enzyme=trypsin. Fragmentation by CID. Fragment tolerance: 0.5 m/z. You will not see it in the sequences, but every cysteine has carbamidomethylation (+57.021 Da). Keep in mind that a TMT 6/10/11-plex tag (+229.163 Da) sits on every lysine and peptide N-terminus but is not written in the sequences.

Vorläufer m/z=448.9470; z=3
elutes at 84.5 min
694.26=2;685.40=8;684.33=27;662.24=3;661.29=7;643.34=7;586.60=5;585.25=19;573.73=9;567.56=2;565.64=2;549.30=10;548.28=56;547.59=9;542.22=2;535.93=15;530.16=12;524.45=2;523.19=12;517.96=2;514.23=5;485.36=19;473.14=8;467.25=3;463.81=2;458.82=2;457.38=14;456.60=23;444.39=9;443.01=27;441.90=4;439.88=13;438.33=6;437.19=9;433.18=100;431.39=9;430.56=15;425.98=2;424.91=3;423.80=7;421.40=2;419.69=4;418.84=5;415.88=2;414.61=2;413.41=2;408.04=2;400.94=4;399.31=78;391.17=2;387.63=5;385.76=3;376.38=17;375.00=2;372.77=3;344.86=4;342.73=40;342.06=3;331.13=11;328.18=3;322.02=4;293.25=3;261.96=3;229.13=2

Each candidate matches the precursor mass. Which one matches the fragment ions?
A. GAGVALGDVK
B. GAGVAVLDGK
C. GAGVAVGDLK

The answer is B, GAGVAVLDGK. Match counts for b and y ions: 5 for A, 10 for B and 8 for C.

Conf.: 0.98
Ions assigned: 331.13 is y_4^2+, 342.73 is b_6^2+, 399.31 is b_7^2+, 433.18 is y_2, 443.01 is parent-18^3+, 485.36 is b_9^2+ or y_8-18^2+, 514.23 is b_4, 530.16 is y_9^2+ or y_3-18, 548.28 is y_3, 549.30 is y_3 iso1, 585.25 is b_5, 643.34 is y_4-18, 661.29 is y_4, 662.24 is y_4 iso1, 684.33 is b_6, 685.40 is b_6 iso1